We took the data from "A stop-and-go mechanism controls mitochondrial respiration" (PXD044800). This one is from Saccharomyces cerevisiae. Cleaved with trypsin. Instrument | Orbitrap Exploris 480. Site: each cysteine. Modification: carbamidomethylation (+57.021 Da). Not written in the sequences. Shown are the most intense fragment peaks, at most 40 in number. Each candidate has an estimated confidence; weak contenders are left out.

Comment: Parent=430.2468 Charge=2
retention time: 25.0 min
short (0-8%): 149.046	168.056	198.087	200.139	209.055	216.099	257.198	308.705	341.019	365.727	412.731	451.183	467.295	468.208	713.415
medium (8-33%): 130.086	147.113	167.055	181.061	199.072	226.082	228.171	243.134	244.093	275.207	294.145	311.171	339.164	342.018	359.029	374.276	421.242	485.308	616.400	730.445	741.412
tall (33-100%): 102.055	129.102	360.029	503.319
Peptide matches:
1) ENIEVKK, very high, 99%
Calculated monoisotopic mass: 858.4811 Da
Precursor error: -2.4 ppm
Explained intensity: 61%
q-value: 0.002
Organism: Saccharomyces cerevisiae
Precursor neutral mass: 858.479 Da
Residues the ladder does not order: none
Explained peaks:
102.055,a1
129.102,y1-H2O
130.086,y1-NH3
147.113,y1
216.099,a2
226.082,b2-H2O
228.171,internal VK
243.134,internal IE
244.093,b2
257.198,y2-H2O
275.207,y2
308.705,y5 2+
339.164,b3-H2O
365.727,y6 2+
374.276,y3
421.242,parent-H2O 2+
468.208,b4-H2O
485.308,y4-H2O
503.319,y4
616.400,y5
713.415,y6-NH3
730.445,y6